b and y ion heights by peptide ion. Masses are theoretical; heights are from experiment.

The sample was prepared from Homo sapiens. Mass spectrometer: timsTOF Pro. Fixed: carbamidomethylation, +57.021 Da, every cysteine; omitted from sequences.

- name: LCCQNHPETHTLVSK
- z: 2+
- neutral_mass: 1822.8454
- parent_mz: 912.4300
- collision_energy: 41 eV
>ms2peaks
234.145 60.6 "y2"
274.122 86.4 "b2"
333.213 47.0 "y3"
446.297 37.9 "y4"
562.211 100.0 "b4"
676.254 53.0 "b5"
785.452 54.5 "y7"
813.313 71.2 "b6"
914.494 53.0 "y8"
1011.547 30.3 "y9"
1148.606 37.9 "y10"
1277.515 50.0 "b10"
1491.647 62.1 "b12"
1590.715 39.4 "b13"

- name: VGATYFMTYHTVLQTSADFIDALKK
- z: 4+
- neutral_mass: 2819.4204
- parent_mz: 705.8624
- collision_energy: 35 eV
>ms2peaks
228.134 34.9 "b3"
275.208 44.0 "y2"
329.182 36.7 "b4"
388.292 21.1 "y3"
417.758 64.2 "y7++"
459.329 67.0 "y4"
475.271 56.0 "y8++"
492.245 21.1 "b5"
510.790 62.4 "y9++"
554.306 34.9 "y10++"
574.356 43.1 "y5"
604.830 77.1 "y11++"
636.790 36.7 "b11++"
639.314 21.1 "b6"
668.859 23.9 "y12++"
686.324 33.9 "b12++"
687.440 35.8 "y6"
725.401 31.2 "y13++"
742.866 10.1 "b13++"
825.459 37.6 "y15++"
834.508 40.4 "y7"
893.989 39.5 "y16++"
936.453 84.4 "b17++"
949.535 100.0 "y8"
975.520 9.2 "y17++"
993.967 33.0 "b18++"
1020.572 9.2 "y9"
1026.044 24.8 "y18++"
1091.564 69.7 "y19++"
1107.604 41.3 "y10"
1165.099 42.2 "y20++"
1208.652 62.4 "y11"
1246.630 33.0 "y21++"
1272.572 21.1 "b11"
1336.711 25.7 "y12"
1371.640 9.2 "b12"

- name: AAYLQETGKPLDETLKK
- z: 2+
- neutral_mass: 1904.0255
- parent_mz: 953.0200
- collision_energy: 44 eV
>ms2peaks
275.208 55.7 "y2"
306.145 96.0 "b3"
388.292 15.4 "y3"
419.229 16.8 "b4"
489.340 74.5 "y4"
547.287 36.9 "b5"
618.382 100.0 "y5"
676.330 67.8 "b6"
733.409 36.9 "y6"
777.378 55.0 "b7"
834.399 34.9 "b8"
846.493 16.1 "y7"
943.546 93.9 "y8"
962.494 44.3 "b9"
1071.641 41.6 "y9"
1128.662 26.9 "y10"
1229.710 18.8 "y11"
1287.658 15.4 "b12"
1358.753 34.2 "y12"
1486.811 14.8 "y13"
1517.748 13.4 "b14"

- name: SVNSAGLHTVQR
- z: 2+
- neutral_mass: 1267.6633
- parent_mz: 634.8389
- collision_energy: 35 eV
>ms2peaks
301.151 47.4 "b3"
303.178 100.0 "y2"
388.183 13.7 "b4"
402.246 38.9 "y3"
503.294 47.4 "y4"
516.241 26.3 "b6"
640.353 69.5 "y5"
753.437 54.7 "y6"
766.384 15.8 "b8"
810.458 24.2 "y7"
881.495 29.5 "y8"
968.527 64.2 "y9"
1082.570 80.0 "y10"

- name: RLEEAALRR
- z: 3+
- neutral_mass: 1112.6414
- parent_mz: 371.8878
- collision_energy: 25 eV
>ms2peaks
270.192 19.5 "b2"
293.693 37.1 "y5++"
358.214 39.0 "y6++"
399.235 28.3 "b3"
422.735 13.9 "y7++"
444.304 19.1 "y3"
470.272 20.3 "b8++"
479.277 21.1 "y8++"
515.341 38.6 "y4"
528.278 100.0 "b4"
586.378 13.5 "y5"
599.315 9.6 "b5"
670.352 19.9 "b6"
715.421 11.6 "y6"
783.436 21.1 "b7"
957.548 8.4 "y8"

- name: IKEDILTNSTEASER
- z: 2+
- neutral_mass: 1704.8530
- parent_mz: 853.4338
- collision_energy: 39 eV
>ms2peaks
371.229 100.0 "b3"
391.194 48.9 "y3"
486.256 77.2 "b4"
599.340 53.3 "b5"
712.424 70.7 "b6"
994.444 39.1 "y9"
1107.528 23.9 "y10"
1220.612 23.9 "y11"
1335.639 37.0 "y12"

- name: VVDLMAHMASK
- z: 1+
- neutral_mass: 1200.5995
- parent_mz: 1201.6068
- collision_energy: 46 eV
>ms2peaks
305.182 37.1 "y3"
314.171 71.4 "b3"
427.255 34.3 "b4"
436.222 38.6 "y4"
558.296 50.0 "b5"
573.281 61.4 "y5"
629.333 41.4 "b6"
644.318 77.1 "y6"
766.392 45.7 "b7"
775.359 67.1 "y7"
888.443 78.6 "y8"
897.432 100.0 "b8"
968.469 67.1 "b9"
1055.501 18.6 "b10"

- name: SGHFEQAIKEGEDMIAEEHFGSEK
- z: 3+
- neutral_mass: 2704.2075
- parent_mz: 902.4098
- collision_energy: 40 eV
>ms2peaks
282.120 46.7 "b3"
363.187 11.2 "y3"
420.209 21.5 "y4"
429.188 40.2 "b4"
517.233 61.7 "y9++"
558.231 43.0 "b5"
564.278 100.0 "b10++"
567.277 25.2 "y5"
639.295 37.4 "y11++"
657.310 52.3 "b12++"
686.289 21.5 "b6"
696.809 50.5 "y12++"
704.336 30.8 "y6"
714.823 55.1 "b13++"
757.326 55.1 "b7"
780.343 26.2 "b14++"
833.379 35.5 "y7"
836.885 86.9 "b15++"
854.362 28.0 "y15++"
870.410 58.9 "b8"
872.404 10.3 "b16++"
918.409 45.8 "y16++"
936.925 45.8 "b17++"
962.421 51.4 "y8"
974.951 20.6 "y17++"
998.505 26.2 "b9"
1001.447 36.5 "b18++"
1010.470 38.3 "y18++"
1033.458 23.4 "y9"
1069.976 20.6 "b19++"
1074.499 43.9 "y19++"
1127.548 43.9 "b10"
1139.021 58.9 "y20++"
1143.510 37.4 "b20++"
1212.555 39.3 "y21++"
1277.583 18.7 "y11"
1281.084 37.4 "y22++"
1309.595 26.2 "y23++"

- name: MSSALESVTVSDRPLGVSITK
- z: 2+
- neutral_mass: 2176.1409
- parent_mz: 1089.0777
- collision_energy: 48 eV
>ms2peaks
248.160 15.1 "y2"
306.112 43.0 "b3"
361.245 77.9 "y3"
377.149 100.0 "b4"
490.233 39.5 "b5"
604.366 100.0 "y6"
814.503 72.1 "y8"
906.424 48.8 "b9"
970.604 12.8 "y9"
1172.663 31.4 "y11"

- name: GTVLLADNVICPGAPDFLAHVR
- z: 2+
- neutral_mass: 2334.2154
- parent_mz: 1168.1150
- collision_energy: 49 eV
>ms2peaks
274.187 94.9 "y2"
371.229 42.4 "b4"
411.246 100.0 "y3"
482.283 91.5 "y4"
484.313 86.4 "b5"
555.350 37.3 "b6"
595.367 74.6 "y5"
670.377 54.2 "b7"
742.436 67.8 "y6"
784.420 62.7 "b8"
857.463 83.1 "y7"
883.488 18.6 "b9"
954.516 89.8 "y8"
996.572 88.1 "b10"
1025.553 74.6 "y9"
1156.603 18.6 "b11"
1179.627 45.8 "y11"
1310.677 47.5 "b13"
1339.658 37.3 "y12"
1452.742 16.9 "y13"

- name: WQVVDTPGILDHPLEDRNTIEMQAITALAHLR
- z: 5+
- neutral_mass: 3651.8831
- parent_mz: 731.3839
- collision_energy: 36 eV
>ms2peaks
315.145 100.0 "b2"
414.214 30.2 "b3"
425.262 43.2 "y3"
496.299 26.6 "y4"
609.383 16.6 "y5"
680.420 25.9 "y6"
681.346 7.2 "b12++"
729.357 36.0 "b6"
781.468 47.5 "y7"
841.456 20.9 "y15++"
850.936 16.6 "b15++"
894.552 28.8 "y8"
965.589 16.6 "y9"
1093.648 18.7 "y10"
1215.140 30.2 "y21++"

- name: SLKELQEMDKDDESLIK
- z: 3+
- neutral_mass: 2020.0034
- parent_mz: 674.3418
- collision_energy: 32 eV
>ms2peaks
260.197 19.1 "y2"
329.218 9.3 "b3"
350.205 10.2 "b6++"
373.281 18.9 "y3"
414.727 23.5 "b7++"
458.261 42.6 "b4"
460.313 29.9 "y4"
474.256 34.1 "y8++"
531.769 37.7 "y9++"
537.760 6.8 "b9++"
571.345 40.5 "b5"
589.356 31.2 "y5"
597.290 20.1 "y10++"
659.321 11.9 "b11++"
661.811 11.0 "y11++"
699.404 29.9 "b6"
704.383 16.9 "y6"
716.835 16.5 "b12++"
725.840 18.9 "y12++"
781.356 18.0 "b13++"
782.382 38.5 "y13++"
819.409 19.1 "y7"
824.872 21.4 "b14++"
828.446 25.0 "b7"
846.903 43.2 "y14++"
881.414 17.2 "b15++"
910.951 100.0 "y15++"
937.956 15.5 "b16++"
947.504 14.0 "y8"
959.487 7.2 "b8"
967.493 12.3 "y16++"
1062.531 13.6 "y9"
1074.514 10.0 "b9"
1193.572 4.4 "y10"
1322.614 11.4 "y11"
1450.673 9.1 "y12"
1563.757 8.1 "y13"
1692.800 2.1 "y14"

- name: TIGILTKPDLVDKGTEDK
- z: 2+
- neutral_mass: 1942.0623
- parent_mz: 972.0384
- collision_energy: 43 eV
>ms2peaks
272.160 43.1 "b3"
391.182 46.6 "y3"
498.329 72.4 "b5"
549.251 50.0 "y5"
599.376 100.0 "b6"
677.346 93.1 "y6"
727.471 100.0 "b7"
792.373 46.6 "y7"
1004.526 43.1 "y9"
1216.606 67.2 "y11"
1445.748 60.4 "y13"